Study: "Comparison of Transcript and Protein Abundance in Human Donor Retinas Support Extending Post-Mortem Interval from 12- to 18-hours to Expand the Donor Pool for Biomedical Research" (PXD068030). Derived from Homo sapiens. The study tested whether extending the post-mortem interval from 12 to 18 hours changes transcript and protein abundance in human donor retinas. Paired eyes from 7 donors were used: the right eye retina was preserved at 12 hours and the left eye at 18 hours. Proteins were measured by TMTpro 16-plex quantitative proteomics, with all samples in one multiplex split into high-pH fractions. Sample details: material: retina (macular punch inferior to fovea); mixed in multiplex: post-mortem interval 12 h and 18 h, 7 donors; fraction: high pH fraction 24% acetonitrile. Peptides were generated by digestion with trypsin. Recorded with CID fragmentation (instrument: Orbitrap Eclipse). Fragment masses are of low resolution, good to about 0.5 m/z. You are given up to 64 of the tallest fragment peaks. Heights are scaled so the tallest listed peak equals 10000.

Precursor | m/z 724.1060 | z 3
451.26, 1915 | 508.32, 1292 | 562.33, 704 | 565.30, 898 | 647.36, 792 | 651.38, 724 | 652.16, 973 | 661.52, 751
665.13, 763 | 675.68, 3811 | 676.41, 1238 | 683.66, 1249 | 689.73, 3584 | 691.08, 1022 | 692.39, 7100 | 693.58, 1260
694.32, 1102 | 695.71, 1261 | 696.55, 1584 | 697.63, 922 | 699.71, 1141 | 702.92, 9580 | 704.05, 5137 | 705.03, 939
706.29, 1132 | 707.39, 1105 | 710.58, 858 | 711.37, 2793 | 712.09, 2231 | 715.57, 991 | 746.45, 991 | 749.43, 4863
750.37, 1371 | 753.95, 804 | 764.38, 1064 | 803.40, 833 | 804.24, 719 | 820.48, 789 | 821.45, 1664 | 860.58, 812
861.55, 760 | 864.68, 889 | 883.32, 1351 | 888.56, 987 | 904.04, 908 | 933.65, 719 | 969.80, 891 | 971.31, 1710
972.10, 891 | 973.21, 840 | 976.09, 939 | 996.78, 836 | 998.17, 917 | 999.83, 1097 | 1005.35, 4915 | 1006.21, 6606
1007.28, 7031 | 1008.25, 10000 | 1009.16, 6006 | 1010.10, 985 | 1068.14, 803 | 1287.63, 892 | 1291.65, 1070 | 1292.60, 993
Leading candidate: [TMTpro]-TSATVGPK[TMTpro]APSGGK[TMTpro]
Match confidence: 0.99
Modifications: a TMTpro tag on the N-terminus, a TMTpro tag on K8 and a TMTpro tag on K14; Calculated monoisotopic mass: 2169.2939 Da; Share of listed intensity explained: 22%; Bonds covered: 9 of 13; Taxon: Homo sapiens; Residues whose order the peaks leave open: S2-T4, P7-K8, P10-S11
Ion assignments: {"451.26": "y1", "508.32": "y2", "565.30": "y3", "647.36": "b4-H2O", "665.13": "b4", "675.68": "y8++", "676.41": "b8++", "711.37": "b9++", "746.45": "b5-H2O", "749.43": "y5", "750.37": "y5 isotope", "753.95": "y10++", "764.38": "b5", "820.48": "y6", "821.45": "b6", "860.58": "b13++", "883.32": "y13++"}